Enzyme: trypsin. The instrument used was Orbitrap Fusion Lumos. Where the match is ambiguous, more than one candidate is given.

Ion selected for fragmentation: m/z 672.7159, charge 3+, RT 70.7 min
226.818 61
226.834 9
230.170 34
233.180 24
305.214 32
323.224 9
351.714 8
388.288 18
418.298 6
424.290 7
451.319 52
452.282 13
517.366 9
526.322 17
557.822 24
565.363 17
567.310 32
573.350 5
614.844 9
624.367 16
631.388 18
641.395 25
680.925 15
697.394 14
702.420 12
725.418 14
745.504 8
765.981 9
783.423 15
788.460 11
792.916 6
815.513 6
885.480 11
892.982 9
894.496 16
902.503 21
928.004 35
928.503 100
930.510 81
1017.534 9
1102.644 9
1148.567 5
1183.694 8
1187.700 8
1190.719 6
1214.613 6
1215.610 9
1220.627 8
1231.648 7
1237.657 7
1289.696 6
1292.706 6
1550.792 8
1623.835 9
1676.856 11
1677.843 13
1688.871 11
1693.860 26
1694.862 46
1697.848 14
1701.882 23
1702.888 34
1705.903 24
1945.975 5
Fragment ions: cleaved tag (305.214); a_1 (424.290); y_1 (451.319); b_1 (452.282); b_4(2+) (557.822); b_2 (567.310); b_5(2+) (614.844); y_2-17 (624.367); y_2 (641.395); y_6(2+) (725.418); b_7(2+) (783.423); y_3 (788.460); y_4-17 (885.480); y_4 (902.503); y_5 (1017.534)
Best hit: (+304.21)-FDK(+304.21)DNFW(+3.99)K(+304.21) (probable)
Mods: a TMTpro tag on the N-terminus, a TMTpro tag on K3, oxidation to kynurenine on W7 and a TMTpro tag on K8
Molecular formula: C76[13C]21H145N15[15N]6O24
Error: -1.9 ppm
Intensity explained: 25%
Bond coverage: 7 of 7
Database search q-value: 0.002
Protein match: Alanine--tRNA ligase (alaS, P61698)
Measured neutral mass: 2015.126 Da